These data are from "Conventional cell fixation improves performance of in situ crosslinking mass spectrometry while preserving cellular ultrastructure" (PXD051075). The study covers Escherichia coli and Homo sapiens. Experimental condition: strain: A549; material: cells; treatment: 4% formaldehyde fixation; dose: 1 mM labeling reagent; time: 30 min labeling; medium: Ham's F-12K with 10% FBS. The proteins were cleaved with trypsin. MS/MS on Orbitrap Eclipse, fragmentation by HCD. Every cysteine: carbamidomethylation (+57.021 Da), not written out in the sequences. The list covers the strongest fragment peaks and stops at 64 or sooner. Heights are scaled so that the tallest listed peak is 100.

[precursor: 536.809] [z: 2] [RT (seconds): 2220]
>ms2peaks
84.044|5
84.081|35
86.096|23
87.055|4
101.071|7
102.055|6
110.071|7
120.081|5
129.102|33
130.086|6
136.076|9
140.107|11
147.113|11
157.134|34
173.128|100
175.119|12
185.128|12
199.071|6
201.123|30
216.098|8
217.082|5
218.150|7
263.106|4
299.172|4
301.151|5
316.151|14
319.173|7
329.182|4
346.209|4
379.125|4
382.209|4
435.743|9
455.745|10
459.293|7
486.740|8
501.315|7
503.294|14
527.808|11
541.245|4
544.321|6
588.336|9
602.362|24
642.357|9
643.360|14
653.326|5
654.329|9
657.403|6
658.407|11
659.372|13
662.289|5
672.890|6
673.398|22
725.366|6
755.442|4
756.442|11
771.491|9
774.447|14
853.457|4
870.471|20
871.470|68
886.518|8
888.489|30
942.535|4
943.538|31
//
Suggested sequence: AINTAVK(+56.03)SGR (90%)
Molecular formula: C45H81N15O15
Bond coverage: 7 of 9
Protein match: Cytoplasmic dynein 1 heavy chain 1 (DYNC1H1, Q14204)
Location: 4083-4092
Taxon: Homo sapiens
Order not fixed by the main ion series: A1-I2, S8-G9
Assignments:
- 86.096: immonium L/I
- 87.055: immonium N
- 157.134: a2
- 175.119: y1
- 185.128: b2
- 299.172: b3
- 319.173: y3
- 329.182: int INT
- 382.209: b4-H2O
- 435.743: y8-H2O++
- 503.294: y4
- 527.808: precursor-H2O++
- 602.362: y5
- 673.398: y6
- 756.442: y7-H2O
- 774.447: y7
- 870.471: y8-H2O
- 871.470: y8-NH3
- 888.489: y8